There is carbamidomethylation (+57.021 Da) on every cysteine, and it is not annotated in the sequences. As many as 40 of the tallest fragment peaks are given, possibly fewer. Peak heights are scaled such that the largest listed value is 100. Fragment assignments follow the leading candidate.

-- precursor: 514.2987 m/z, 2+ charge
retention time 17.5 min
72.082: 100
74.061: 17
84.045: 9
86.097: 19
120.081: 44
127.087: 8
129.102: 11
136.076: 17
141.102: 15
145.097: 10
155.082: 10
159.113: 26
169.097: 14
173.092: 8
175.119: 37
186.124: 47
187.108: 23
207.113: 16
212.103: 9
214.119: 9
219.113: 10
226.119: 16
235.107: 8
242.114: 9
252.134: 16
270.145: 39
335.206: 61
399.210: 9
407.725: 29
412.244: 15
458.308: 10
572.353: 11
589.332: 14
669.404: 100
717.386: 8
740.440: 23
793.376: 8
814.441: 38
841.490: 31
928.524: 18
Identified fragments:
y1: 175.119
y4: 458.308
y5: 572.353
y6: 669.404
y6++: 335.206
y7: 740.440
y8: 841.490
y9: 928.524
b2: 187.108
y8-H2O++: 412.244
b2-H2O: 169.097
b3-H2O: 270.145
a2: 159.113
int(TA-CO): 145.097
int(TA-H2O): 155.082
int(TA): 173.092
int(PN): 212.103
imm V: 72.082
imm T: 74.061
imm L/I: 86.097
Best candidate: VSTAPNAIVR
Est. probability: 0.99
Chemical formula: C44H78N14O14 | Calculated monoisotopic mass: 1026.5822 Da | Mass error: +0.6 ppm | Share of listed intensity explained: 63% | Bonds covered: 7 of 9 | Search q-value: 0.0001 | Residues the ladder does not order: A7-V9

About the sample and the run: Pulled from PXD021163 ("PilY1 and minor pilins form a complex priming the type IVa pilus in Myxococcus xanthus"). The specimen is from Myxococcus xanthus DK 1622. Sample details: strain: DK1622 derivative. Digestion of the proteins employed trypsin. For these measurements the instrument was Q Exactive.